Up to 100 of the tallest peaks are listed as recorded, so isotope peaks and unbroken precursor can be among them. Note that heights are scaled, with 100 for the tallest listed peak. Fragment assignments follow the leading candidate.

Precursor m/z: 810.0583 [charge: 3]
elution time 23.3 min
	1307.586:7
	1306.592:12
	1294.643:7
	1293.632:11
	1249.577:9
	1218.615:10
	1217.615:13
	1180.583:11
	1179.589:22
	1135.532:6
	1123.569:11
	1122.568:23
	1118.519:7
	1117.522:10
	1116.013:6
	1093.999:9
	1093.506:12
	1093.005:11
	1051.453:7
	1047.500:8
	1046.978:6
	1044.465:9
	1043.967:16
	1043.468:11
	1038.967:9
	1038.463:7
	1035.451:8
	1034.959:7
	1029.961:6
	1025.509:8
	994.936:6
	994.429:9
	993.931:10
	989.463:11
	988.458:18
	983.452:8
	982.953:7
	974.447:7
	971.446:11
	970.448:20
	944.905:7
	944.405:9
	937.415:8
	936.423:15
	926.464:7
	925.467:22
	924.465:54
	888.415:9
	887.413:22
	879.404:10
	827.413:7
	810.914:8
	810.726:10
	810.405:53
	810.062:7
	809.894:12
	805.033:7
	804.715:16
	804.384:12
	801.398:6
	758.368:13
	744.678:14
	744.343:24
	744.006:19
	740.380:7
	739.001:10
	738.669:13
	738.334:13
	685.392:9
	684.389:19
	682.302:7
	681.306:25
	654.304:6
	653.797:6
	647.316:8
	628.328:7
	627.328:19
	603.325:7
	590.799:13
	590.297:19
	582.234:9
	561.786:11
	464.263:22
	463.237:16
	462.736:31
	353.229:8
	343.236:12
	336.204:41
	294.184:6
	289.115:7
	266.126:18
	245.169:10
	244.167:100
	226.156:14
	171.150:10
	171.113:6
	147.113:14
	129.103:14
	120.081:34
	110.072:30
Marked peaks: 147.113 [y1]; 244.167 [y2]; 343.236 [y3]; 603.325 [y5]; 740.380 [y6]; 827.413 [y7]; 924.465 [y8]; 462.736 [y8^2]; 1025.509 [y9]; 1122.568 [y10]; 561.786 [y10^2]; 1179.589 [y11]; 590.297 [y11^2]; 1293.632 [y12]; 647.316 [y12^2]; 982.953 [y17^2]; 1046.978 [y18^2]; 744.006 [y19^3]; 336.204 [b3]; 464.263 [b4]; 627.328 [b5]; 758.368 [b6]; 887.413 [b7]; 988.458 [b8]; 1135.532 [b9]; 1249.577 [b10]; 1306.592 [b11]; 653.797 [b11^2]; 1043.468 [b18^2]; 1093.005 [b19^2]; 129.103 [y1-18]; 226.156 [y2-18]; 974.447 [y17-17^2]; 1038.463 [y18-17^2]; 970.448 [b8-18]; 1117.522 [b9-18]; 1034.959 [b18-17^2]; 171.150 [a2]; 804.384 [precursor-17^3]; 266.126 [int HQ]; 582.234 [int PSHME]; 681.306 [int PSHMEV]; 110.072 [imm(H)]; 120.081 [imm(F)]; 245.169 [y2 isotope]; 463.237 [y8^2 isotope]; 590.799 [y11^2 isotope]; 628.328 [b5 isotope]; 654.304 [b11^2 isotope]; 744.343 [y19^3 isotope]; 744.678 [y19^3 2nd isotope]; 804.715 [precursor-17^3 isotope]; 888.415 [b7 isotope]; 925.467 [y8 isotope]; 926.464 [y8 2nd isotope]; 971.446 [b8-18 isotope]; 983.452 [y17^2 isotope]; 989.463 [b8 isotope]; 1038.967 [y18-17^2 isotope]; 1043.967 [b18^2 isotope]; 1044.465 [b18^2 2nd isotope]; 1093.506 [b19^2 isotope]; 1093.999 [b19^2 2nd isotope]; 1118.519 [b9-18 isotope]; 1123.569 [y10 isotope]; 1180.583 [y11 isotope]; 1294.643 [y12 isotope]; 1307.586 [b11 isotope]
Ranking:
- VVHQYMETFNGPTPSHMEVPK (almost certain, 99%)
Modified residues: none; Formula: C108H162N28O32S2; Theoretical neutral mass: 2427.1351 Da; Share of listed intensity explained: 76%; Cleavages seen: 18 of 20; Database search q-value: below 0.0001; Organism: Nitratidesulfovibrio vulgaris; Measured neutral mass: 2427.153 Da; Residues whose order the peaks leave open: M17-E18

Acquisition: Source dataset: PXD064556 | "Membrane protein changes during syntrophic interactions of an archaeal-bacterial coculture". The study covers Nitratidesulfovibrio vulgaris str. Hildenborough and Methanococcus maripaludis S2. The sample: material: whole cells; medium: CCMA medium, anaerobic, 37 °C; time: stationary phase. Proteins were subjected to digestion with trypsin. The peptide ions were fragmented by HCD; the mass spectrometer was Orbitrap Exploris 480.